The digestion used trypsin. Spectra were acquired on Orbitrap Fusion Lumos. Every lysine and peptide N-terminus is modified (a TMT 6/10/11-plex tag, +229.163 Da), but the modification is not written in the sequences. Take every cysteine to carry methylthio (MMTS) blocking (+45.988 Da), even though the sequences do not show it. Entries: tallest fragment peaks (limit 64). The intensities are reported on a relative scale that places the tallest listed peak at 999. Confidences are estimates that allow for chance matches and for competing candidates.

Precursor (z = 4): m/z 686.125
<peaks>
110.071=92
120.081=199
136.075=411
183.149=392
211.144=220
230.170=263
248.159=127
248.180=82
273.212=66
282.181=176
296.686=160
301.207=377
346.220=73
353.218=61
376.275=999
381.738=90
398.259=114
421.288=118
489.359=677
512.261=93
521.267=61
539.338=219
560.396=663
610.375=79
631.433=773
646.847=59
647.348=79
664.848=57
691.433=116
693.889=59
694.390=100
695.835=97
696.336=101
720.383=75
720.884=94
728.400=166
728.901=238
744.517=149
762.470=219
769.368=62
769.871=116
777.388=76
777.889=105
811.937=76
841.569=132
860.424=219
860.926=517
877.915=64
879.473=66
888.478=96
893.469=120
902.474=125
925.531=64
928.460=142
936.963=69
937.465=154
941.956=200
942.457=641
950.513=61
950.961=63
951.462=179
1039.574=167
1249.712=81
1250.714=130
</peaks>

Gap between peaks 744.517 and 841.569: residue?
A gap of 97.052 fits proline (P), residue mass 97.053.

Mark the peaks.
376.28 is y1, 489.36 is y2, 560.40 is y3, 631.43 is y4, 744.52 is y5, 841.57 is y6, 421.29 is y6(2+), 301.21 is b1, 398.26 is b2, 691.43 is b5, 762.47 is b6, 925.53 is b7, 1039.57 is b8, 1249.71 is b10, 693.89 is b11(2+), 777.39 is b12(2+), 950.96 is b15(2+), 728.40 is b12-98(2+), 860.42 is b14-18(2+), 941.96 is b15-18(2+), 942.46 is b15-17(2+), 273.21 is a1, 183.15 is int. PI-28, 211.14 is int. PI, 282.18 is int. PLA, 353.22 is int. PLAA, 110.07 is immonium H, 136.08 is immonium Y, 230.17 is whole tag, 728.90 is b12-98(2+) iso1, 777.89 is b12(2+) iso1

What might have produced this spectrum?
{"APPPVAYNPIHS(+79.97)PSYPLAAIK": "95%"}

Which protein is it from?
Synaptopodin-2 (Synpo2, Q91YE8), residues 912 to 932.

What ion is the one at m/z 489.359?
m/z 489.359 is y2: the last 2 residues (IK), charge 1+.